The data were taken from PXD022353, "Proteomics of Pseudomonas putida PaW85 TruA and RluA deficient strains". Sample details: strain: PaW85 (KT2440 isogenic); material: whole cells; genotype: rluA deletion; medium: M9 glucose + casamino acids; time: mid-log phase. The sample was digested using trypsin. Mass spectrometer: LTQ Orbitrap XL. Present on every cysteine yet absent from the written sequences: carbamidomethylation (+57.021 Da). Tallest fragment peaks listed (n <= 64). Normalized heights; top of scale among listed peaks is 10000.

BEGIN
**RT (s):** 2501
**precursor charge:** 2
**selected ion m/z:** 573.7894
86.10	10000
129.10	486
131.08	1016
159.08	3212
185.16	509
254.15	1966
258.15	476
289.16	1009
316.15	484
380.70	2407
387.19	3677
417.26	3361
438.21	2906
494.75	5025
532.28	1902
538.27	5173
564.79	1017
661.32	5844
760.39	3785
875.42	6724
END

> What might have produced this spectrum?
* ASLDVEDKGGR - 0.99

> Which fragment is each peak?
289.16 (y3), 417.26 (y4), 532.28 (y5), 661.32 (y6), 760.39 (y7), 380.70 (y7++), 875.42 (y8), 438.21 (y8++), 494.75 (y9++), 538.27 (y10++), 159.08 (b2), 387.19 (b4), 254.15 (b3-H2O), 131.08 (a2), 564.79 (parent-H2O++), 316.15 (SLD internal), 86.10 (L/I immonium)

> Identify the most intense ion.
m/z 86.10: L/I immonium, the immonium ion of leucine or isoleucine.

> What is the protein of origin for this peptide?
Histidinol-phosphatase (PP_3157, Q88I44), residues 32 to 42.